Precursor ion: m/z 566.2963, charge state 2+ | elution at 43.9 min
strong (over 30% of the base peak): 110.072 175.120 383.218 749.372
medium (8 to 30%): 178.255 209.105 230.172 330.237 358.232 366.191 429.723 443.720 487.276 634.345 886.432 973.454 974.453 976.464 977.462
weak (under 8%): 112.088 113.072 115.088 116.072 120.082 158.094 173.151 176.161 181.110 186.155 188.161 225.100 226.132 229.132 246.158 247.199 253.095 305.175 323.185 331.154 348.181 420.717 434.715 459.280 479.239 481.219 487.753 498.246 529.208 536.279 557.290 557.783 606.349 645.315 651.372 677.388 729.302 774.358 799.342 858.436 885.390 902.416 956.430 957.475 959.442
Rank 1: (+229.16)-QEFDHAR 0.99
PTMs: a TMT 6/10/11-plex tag on the N-terminus; Elemental formula: C46[13C]4H75N14[15N]O15; Calculated monoisotopic mass: 1130.5672 Da; Precursor mass error: +9.6 ppm; Intensity explained: 73%; Bond coverage: 6 of 6; Protein match: PDZ domain-containing protein (Dhaf_3382, B8G2Q0); Location: 304-310; Stretches of unproven order: none
Ion assignments: 110.072 (immonium H) | 112.088 (immonium R-NH3) | 120.082 (immonium F) | 158.094 (y1-NH3) | 175.120 (y1) | 181.110 (internal HA-CO) | 209.105 (internal HA) | 225.100 (internal DH-CO) | 229.132 (y2-NH3) | 230.172 (cleaved tag) | 246.158 (y2) | 253.095 (internal DH) | 330.237 (a1) | 358.232 (b1) | 366.191 (y3-NH3) | 383.218 (y3) | 434.715 (b5-H2O^2+) | 443.720 (b5^2+) | 459.280 (a2) | 479.239 (b6^2+) | 481.219 (y4-NH3) | 487.276 (b2) | 498.246 (y4) | 529.208 (internal EFDH) | 557.290 (p-H2O^2+) | 557.783 (p-NH3^2+) | 606.349 (a3) | 634.345 (b3) | 645.315 (y5) | 749.372 (b4) | 774.358 (y6) | 858.436 (a5) | 886.432 (b5) | 957.475 (b6)

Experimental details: The biological source of the sample is Desulfitobacterium hafniense DCB-2. Recorded for this sample: strain: DCB-2; material: cells; extract: OFF-Gel peptide fraction; fraction: 05. The peptides result from digestion with trypsin. Instrument used: Orbitrap Fusion Lumos. Fragmentation used: HCD.